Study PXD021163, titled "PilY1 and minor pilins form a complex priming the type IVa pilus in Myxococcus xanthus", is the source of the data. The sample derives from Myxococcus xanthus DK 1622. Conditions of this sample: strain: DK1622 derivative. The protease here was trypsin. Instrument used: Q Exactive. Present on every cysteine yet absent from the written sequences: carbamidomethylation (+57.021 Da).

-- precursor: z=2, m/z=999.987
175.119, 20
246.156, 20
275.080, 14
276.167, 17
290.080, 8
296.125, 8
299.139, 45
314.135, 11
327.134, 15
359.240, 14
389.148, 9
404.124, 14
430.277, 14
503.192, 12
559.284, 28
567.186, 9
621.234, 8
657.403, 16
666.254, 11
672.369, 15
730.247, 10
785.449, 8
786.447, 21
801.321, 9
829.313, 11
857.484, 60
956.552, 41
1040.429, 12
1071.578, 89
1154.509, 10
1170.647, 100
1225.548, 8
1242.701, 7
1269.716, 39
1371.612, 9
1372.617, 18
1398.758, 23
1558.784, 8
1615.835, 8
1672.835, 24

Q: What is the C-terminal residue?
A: Arginine (R)

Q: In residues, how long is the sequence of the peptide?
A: Residue count: 18.

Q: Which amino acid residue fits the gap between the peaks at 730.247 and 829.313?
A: Gap of 99.066 observed, consistent with residue mass 99.068 for valine (V).

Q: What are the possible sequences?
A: YYGGCEVVDVAENLAIAR [99%]

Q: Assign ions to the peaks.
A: {"y1": 175.119, "y2": 246.156, "y3": 359.240, "y4": 430.277, "y6": 657.403, "y7": 786.447, "y8": 857.484, "y9": 956.552, "y10": 1071.578, "y11": 1170.647, "y12": 1269.716, "y13": 1398.758, "y14": 1558.784, "y16": 1672.835, "b2": 327.134, "b6": 730.247, "b7": 829.313, "a2": 299.139, "a7": 801.321, "int GGC": 275.080, "int CE": 290.080, "int CEV": 389.148, "int GGCE": 404.124}

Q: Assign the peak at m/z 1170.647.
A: m/z 1170.647 is labelled y11, which refers to the last 11 residues (VDVAENLAIAR), charge 1+.

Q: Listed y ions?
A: y1, y2, y3, y4, y6, y7, y8, y9, y10, y11, y12, y13, y14 and y16.

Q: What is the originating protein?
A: Serine hydroxymethyltransferase (glyA, Q1D345), residues 63 to 80.

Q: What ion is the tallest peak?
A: Peak m/z 1170.647 -> y11: the last 11 residues (VDVAENLAIAR), charge 1+.